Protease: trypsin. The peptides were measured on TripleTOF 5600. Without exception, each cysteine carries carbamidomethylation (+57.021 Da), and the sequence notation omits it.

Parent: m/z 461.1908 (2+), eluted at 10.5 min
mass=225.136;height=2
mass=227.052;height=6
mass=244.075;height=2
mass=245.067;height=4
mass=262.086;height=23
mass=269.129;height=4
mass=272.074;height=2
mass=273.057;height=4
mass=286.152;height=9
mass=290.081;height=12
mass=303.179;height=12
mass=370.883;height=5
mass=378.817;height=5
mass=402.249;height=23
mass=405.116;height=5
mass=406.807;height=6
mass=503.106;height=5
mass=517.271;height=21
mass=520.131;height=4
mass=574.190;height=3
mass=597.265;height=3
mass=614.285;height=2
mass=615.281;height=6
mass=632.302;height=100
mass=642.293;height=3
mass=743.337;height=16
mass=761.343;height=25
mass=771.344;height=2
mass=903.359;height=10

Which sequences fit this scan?
CEDDVQR
Probability: 0.99

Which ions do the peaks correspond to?
a2 = 262.086; b2-H2O = 272.074; y2-NH3 = 286.152; b2 = 290.081; y2 = 303.179; y3 = 402.249; y4 = 517.271; b4 = 520.131; y5-H2O = 614.285; y5-NH3 = 615.281; y5 = 632.302; y6-H2O = 743.337; y6 = 761.343